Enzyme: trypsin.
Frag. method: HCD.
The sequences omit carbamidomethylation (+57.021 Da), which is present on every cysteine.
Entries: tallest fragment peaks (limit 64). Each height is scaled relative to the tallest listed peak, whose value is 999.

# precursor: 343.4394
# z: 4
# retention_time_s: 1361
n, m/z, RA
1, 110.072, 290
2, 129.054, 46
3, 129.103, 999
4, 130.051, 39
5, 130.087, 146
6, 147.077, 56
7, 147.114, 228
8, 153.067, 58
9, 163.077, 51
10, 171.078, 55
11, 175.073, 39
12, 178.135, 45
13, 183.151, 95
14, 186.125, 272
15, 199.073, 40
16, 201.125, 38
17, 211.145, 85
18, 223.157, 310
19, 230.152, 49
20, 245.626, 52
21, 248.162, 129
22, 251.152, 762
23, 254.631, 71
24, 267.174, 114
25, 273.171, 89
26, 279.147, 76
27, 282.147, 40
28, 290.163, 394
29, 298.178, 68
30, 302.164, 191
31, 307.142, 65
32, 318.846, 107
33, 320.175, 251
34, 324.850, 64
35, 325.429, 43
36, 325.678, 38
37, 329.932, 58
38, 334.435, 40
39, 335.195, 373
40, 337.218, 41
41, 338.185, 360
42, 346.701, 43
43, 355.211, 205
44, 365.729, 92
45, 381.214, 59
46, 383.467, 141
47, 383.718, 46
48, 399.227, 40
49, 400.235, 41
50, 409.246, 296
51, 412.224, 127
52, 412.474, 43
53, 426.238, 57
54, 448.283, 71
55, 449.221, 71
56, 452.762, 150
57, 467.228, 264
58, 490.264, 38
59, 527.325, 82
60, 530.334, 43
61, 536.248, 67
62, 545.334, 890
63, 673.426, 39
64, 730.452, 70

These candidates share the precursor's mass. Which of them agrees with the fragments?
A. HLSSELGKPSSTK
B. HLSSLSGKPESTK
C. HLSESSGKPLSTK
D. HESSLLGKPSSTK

Answer C: HLSESSGKPLSTK. Ion matches (b and y): 6 for A, 5 for B, 15 for C and 4 for D.

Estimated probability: 99%
Peaks accounted for:
110.07	immonium H
129.10	y1-H2O+
130.09	y1-NH3+
147.08	internal-SS-CO
147.11	y1+
175.07	internal-SS
183.15	internal-PL-CO
186.13	internal-GK
201.13	internal-LS
211.15	internal-PL
223.16	a2+
230.15	y2-H2O+
248.16	y2+
251.15	b2+
273.17	y5++
298.18	internal-PLS
320.18	b3-H2O+
335.20	y3+
337.22	y6++
338.19	b3+
365.73	y7++
399.23	internal-PLST
409.25	y8++
448.28	y4+
449.22	b4-H2O+
452.76	y9++
467.23	b4+
527.33	y5-H2O+
536.25	b5-H2O+
545.33	y5+
673.43	y6+
730.45	y7+